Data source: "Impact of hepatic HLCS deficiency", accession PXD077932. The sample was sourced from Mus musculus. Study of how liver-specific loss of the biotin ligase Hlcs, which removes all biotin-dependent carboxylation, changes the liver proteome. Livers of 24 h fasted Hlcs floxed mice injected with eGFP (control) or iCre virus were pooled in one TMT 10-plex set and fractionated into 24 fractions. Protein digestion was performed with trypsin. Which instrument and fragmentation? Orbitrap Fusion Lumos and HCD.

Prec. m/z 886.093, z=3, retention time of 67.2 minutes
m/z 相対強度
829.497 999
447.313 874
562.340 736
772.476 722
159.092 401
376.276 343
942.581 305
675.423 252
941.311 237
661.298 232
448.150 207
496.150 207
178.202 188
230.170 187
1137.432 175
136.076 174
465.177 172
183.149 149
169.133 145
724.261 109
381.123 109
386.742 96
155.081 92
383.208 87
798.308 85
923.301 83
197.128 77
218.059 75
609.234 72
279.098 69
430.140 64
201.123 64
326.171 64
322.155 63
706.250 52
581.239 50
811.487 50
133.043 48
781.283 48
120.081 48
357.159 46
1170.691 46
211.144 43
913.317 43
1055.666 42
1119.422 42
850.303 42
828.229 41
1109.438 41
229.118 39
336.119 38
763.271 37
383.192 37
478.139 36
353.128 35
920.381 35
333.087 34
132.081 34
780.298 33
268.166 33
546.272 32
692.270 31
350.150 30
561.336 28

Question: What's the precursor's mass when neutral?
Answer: Using (m/z − 1.00728) × 3, the mass is 2655.257 Da.

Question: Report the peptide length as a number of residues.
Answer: 21 residues.

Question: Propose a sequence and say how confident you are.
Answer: C[+57.0215]GYDLDGC[+57.0215]PVWYDIIGPLDAK[+229.1629]
ID confidence: 99%

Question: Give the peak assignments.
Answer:
a1: 133.043
imm Y: 136.076
int(GP): 155.081
imm W: 159.092
int(PV-CO): 169.133
int(PL-CO): 183.149
int(PV): 197.128
int(DL-CO): 201.123
int(PL): 211.144
b2: 218.059
int(DL): 229.118
tag ion: 230.170
int(IGP): 268.166
int(YD): 279.098
int(WY-CO): 322.155
int(PLD): 326.171
int(DGC[+57.0215]): 333.087
int(GYD): 336.119
int(WY): 350.150
a3: 353.128
int(C[+57.0215]PV): 357.159
y1: 376.276
b3: 381.123
int(GPLD): 383.192
int(PVW): 383.208
y5^2+: 386.742
int(DGC[+57.0215]P): 430.140
y2: 447.313
int(WYD): 465.177
b4-H2O: 478.139
b4: 496.150
int(PVWY): 546.272
y3: 562.340
a5: 581.239
b5: 609.234
int(PVWYD): 661.298
y4: 675.423
b6-H2O: 706.250
b6: 724.261
b7-H2O: 763.271
y5: 772.476
b7: 781.283
y6-H2O: 811.487
y6: 829.497
a8: 913.317
b8-H2O: 923.301
b8: 941.311
y7: 942.581
y8: 1055.666
a10: 1109.438
b10-H2O: 1119.422
b10: 1137.432
y9: 1170.691

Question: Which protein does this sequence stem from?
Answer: SEC14-like protein 2 (Sec14l2, Q99J08), residues 89 to 109.

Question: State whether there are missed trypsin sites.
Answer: No missed cleavages.

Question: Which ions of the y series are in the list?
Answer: y1, y2, y3, y4, y5, y6, y7, y8 and y9.